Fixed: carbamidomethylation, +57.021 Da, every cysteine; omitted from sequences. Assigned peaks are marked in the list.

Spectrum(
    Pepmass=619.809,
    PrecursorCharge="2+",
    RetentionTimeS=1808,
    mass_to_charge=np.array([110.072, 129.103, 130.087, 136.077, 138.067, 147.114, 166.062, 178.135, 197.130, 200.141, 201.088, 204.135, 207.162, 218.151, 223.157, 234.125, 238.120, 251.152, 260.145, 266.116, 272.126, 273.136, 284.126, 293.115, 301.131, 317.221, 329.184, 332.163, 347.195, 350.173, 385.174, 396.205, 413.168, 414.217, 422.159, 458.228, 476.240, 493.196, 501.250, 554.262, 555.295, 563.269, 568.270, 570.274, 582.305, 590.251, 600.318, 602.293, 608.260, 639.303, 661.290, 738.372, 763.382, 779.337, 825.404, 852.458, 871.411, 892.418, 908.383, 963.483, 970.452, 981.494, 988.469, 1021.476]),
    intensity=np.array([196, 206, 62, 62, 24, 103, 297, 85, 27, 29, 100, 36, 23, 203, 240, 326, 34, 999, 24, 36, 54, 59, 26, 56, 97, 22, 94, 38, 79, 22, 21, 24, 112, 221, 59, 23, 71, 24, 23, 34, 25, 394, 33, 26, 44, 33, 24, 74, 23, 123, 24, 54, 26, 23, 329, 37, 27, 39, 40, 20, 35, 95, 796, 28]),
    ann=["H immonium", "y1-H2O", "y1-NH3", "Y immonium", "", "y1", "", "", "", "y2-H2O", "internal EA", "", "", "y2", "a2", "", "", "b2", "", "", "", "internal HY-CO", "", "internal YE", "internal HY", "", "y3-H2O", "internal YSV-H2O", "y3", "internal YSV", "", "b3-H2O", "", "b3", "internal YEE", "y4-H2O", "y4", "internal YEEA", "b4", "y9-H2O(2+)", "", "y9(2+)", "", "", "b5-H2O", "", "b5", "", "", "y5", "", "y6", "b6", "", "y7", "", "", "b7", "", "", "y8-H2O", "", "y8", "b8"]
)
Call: LHYSVYEEAK (very high)
Modified residues: none
Chemical formula: C57H83N13O18
From protein: Protocadherin alpha-12 (PCDHA12, Q9UN75)
Protein positions: 31-40
Protein's organism: Homo sapiens
Measured neutral mass: 1237.603 Da
Residues the ladder does not order: none

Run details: Organism: Homo sapiens. The experiment used HCD for fragmentation.